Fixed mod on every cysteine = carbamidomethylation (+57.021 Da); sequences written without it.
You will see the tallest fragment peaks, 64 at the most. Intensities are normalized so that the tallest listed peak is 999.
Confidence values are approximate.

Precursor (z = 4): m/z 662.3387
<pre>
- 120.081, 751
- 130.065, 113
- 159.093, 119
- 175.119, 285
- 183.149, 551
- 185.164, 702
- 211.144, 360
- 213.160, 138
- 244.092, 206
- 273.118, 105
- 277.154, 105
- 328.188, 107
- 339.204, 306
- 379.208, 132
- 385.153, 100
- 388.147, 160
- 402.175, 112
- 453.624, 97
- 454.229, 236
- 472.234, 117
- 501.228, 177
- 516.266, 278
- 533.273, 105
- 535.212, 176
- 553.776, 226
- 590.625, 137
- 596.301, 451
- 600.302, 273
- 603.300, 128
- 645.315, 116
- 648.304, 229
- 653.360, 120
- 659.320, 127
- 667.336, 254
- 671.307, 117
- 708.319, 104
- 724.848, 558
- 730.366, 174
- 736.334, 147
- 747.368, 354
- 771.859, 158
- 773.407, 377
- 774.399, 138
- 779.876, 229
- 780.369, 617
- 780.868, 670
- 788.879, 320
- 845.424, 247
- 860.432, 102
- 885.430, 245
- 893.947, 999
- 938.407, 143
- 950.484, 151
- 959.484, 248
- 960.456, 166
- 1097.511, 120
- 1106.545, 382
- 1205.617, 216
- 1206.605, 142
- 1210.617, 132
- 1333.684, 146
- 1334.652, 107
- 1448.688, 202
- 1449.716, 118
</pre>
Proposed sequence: LVDSGGAFLPLQDQVFADKEHFGR
Confidence: near certain
Lower-ranked matches: none
Mods: none | Molecular formula: C120H180N32O36 | Share of listed intensity explained: 76% | Backbone bonds with an ion: 18 of 23 | Protein: Propionyl CoA carboxylase beta subunit (lpg1827, Q5ZUH1) | Organism: Legionella pneumophila | Stretches of unproven order: L1-V2, S4-G5, G6-A7, A17-D18, F22-G23
Fragment assignments:
<pre>
- 120.081, 751 "imm F"
- 130.065, 113 "unassigned"
- 159.093, 119 "unassigned"
- 175.119, 285 "y1"
- 183.149, 551 "internal LP-CO"
- 185.164, 702 "a2"
- 211.144, 360 "internal LP"
- 213.160, 138 "b2"
- 244.092, 206 "internal QD"
- 273.118, 105 "internal SGGA"
- 277.154, 105 "unassigned"
- 328.188, 107 "b3"
- 339.204, 306 "internal PLQ"
- 379.208, 132 "y3"
- 385.153, 100 "unassigned"
- 388.147, 160 "unassigned"
- 402.175, 112 "unassigned"
- 453.624, 97 "unassigned"
- 454.229, 236 "b5-H2O"
- 472.234, 117 "b5"
- 501.228, 177 "unassigned"
- 516.266, 278 "y4"
- 533.273, 105 "unassigned"
- 535.212, 176 "unassigned"
- 553.776, 226 "y9++"
- 590.625, 137 "unassigned"
- 596.301, 451 "y15+++"
- 600.302, 273 "b7"
- 603.300, 128 "y10++"
- 645.315, 116 "y5"
- 648.304, 229 "unassigned"
- 653.360, 120 "unassigned"
- 659.320, 127 "unassigned"
- 667.336, 254 "y11++"
- 671.307, 117 "unassigned"
- 708.319, 104 "unassigned"
- 724.848, 558 "y12++"
- 730.366, 174 "unassigned"
- 736.334, 147 "unassigned"
- 747.368, 354 "b8"
- 771.859, 158 "unassigned"
- 773.407, 377 "y6"
- 774.399, 138 "unassigned"
- 779.876, 229 "y13-H2O++"
- 780.369, 617 "y13-NH3++"
- 780.868, 670 "y13-NH3++ isotope"
- 788.879, 320 "y13++"
- 845.424, 247 "y14++"
- 860.432, 102 "unassigned"
- 885.430, 245 "y15-NH3++"
- 893.947, 999 "y15++"
- 938.407, 143 "unassigned"
- 950.484, 151 "y16++"
- 959.484, 248 "y8"
- 960.456, 166 "unassigned"
- 1097.511, 120 "unassigned"
- 1106.545, 382 "y9"
- 1205.617, 216 "y10"
- 1206.605, 142 "unassigned"
- 1210.617, 132 "unassigned"
- 1333.684, 146 "y11"
- 1334.652, 107 "unassigned"
- 1448.688, 202 "y12"
- 1449.716, 118 "unassigned"
</pre>

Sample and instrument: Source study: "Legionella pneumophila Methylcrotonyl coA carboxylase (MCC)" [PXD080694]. The study's record names Legionella pneumophila subsp. pneumophila and Legionella pneumophila subsp. pneumophila str. Philadelphia 1. Sample details: strain: Philadelphia 1 (ATCC 33152); extract: StrepXT affinity purification, SDS-PAGE gel band. The proteins had been digested by trypsin. Analysis was carried out on Orbitrap Exploris 240.